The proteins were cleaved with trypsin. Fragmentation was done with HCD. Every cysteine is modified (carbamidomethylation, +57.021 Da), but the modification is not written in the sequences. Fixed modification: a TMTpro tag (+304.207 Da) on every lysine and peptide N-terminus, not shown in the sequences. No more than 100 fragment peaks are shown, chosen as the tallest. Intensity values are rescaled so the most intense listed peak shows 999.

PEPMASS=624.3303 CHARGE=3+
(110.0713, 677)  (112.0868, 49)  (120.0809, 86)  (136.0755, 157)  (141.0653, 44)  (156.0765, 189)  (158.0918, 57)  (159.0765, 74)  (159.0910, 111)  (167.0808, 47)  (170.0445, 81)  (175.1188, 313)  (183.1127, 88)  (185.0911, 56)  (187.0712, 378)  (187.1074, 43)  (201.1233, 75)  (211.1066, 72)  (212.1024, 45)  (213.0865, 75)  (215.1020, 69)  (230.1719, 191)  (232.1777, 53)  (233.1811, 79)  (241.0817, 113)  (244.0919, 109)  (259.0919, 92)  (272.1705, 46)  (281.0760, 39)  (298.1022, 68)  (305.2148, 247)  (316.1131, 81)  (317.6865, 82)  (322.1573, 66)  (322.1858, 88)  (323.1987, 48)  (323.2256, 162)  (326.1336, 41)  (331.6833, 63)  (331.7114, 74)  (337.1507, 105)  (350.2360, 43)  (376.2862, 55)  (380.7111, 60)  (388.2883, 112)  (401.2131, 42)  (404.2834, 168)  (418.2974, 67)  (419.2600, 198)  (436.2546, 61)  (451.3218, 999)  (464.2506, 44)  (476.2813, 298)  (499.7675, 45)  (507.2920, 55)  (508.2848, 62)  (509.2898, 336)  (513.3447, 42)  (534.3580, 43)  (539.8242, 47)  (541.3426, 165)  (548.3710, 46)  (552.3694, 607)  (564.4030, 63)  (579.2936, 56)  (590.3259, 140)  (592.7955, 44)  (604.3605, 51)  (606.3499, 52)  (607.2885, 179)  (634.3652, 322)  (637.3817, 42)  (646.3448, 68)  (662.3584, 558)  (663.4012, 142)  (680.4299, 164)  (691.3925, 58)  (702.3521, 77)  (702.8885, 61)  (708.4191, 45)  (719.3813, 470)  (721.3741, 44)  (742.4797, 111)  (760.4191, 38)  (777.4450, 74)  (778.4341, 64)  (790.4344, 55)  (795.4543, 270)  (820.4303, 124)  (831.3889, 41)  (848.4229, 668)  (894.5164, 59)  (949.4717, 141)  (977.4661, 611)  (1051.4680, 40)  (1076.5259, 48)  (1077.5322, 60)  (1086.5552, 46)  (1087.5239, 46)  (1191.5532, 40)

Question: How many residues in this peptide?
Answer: The peptide has 11 residues.

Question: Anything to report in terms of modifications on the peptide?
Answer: None.

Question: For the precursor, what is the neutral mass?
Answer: Multiplying (m/z − 1.00728) by 3 gives a neutral mass of 1869.969 Da.

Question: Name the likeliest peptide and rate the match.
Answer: NGWGEEVDQTK
Assignment confidence: confident, 99%
Not ruled out: none found

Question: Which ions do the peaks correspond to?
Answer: 451.32 = y1 | 552.37 = y2 | 680.43 = y3 | 795.45 = y4 | 894.52 = y5 | 419.26 = b1 | 476.28 = b2 | 662.36 = b3 | 719.38 = b4 | 848.42 = b5 | 977.47 = b6 | 1076.53 = b7 | 1191.55 = b8 | 534.36 = y2-H2O | 663.40 = y3-NH3 | 331.71 = y3-H2O^2+ | 777.45 = y4-H2O | 778.43 = y4-NH3 | 702.35 = b4-NH3 | 831.39 = b5-NH3 | 634.37 = a3 | 820.43 = a5 | 949.47 = a6 | 159.08 = int. GE-CO | 187.07 = int. GE | 187.11 = int. VD-CO | 215.10 = int. VD | 241.08 = int. EE-H2O | 244.09 = int. DQ | 259.09 = int. EE | 298.10 = int. GEE-H2O | 316.11 = int. GEE | 159.09 = immonium W | 305.21 = tag ion | 1077.53 = b7 13C

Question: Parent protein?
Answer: Trinucleotide repeat-containing gene 6B protein (TNRC6B, Q9UPQ9), residues 747 to 757.

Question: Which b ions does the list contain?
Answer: b1, b2, b3, b4, b5, b6, b7 and b8.